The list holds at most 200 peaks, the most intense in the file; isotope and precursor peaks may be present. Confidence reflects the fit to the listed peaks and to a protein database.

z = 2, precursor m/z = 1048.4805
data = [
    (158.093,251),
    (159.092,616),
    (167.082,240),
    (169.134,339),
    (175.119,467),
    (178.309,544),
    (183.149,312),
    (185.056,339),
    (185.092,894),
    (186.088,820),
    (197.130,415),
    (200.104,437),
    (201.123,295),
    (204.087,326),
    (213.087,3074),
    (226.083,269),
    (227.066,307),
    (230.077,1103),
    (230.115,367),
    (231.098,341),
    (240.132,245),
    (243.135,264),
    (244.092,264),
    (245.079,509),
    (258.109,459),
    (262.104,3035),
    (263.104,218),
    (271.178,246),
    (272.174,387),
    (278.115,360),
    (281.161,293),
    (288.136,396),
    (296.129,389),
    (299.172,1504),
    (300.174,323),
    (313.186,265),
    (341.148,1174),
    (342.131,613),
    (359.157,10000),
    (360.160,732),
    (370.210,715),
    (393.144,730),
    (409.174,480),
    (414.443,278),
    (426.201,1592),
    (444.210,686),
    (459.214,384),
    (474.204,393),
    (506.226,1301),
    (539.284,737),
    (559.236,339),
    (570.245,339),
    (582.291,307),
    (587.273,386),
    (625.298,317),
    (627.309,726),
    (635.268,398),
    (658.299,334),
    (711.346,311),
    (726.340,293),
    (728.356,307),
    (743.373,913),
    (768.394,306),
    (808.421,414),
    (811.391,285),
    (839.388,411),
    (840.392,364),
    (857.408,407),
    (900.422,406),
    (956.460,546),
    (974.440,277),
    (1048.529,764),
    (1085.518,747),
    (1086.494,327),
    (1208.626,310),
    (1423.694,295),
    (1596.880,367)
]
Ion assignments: 262.104 = y2, 359.157 = y3, 506.226 = y4, 186.088 = b2, 299.172 = b3, 370.210 = b4, 627.309 = b6, 728.356 = b7, 857.408 = b8, 1085.518 = b10, 244.092 = y2-H2O, 245.079 = y2-NH3, 341.148 = y3-H2O, 342.131 = y3-NH3, 281.161 = b3-H2O, 839.388 = b8-H2O, 158.093 = a2, 271.178 = a3, 185.092 = int PD-CO, 200.104 = int AQ, 213.087 = int PD, 230.077 = int ND, 230.115 = int QE-CO, 231.098 = int ET, 243.135 = int EL, 258.109 = int QE, 263.104 = int DF, 278.115 = int YN, 313.186 = int LAQ, 393.144 = int YND, 459.214 = int ETEV, 300.174 = b3 isotope, 360.160 = y3 isotope, 840.392 = b8-H2O isotope
Possible sequences: {"NALAQETEVELYNDFPDQ": 0.99}
PTMs: none; Formula: C91H134N22O35; Backbone bonds with an ion: 10 of 17; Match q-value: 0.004; Neutral mass: 2094.946 Da; Specificity: one end was not made by the enzyme; Residues the ladder does not order: N1-A2, Q5-E6, V9-E10, L11-D14, D17-Q18

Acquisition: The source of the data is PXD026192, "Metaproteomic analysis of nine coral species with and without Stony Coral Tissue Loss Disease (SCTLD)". Proteins were proteolysed with trypsin. The mass spectrometer was Orbitrap Fusion Lumos.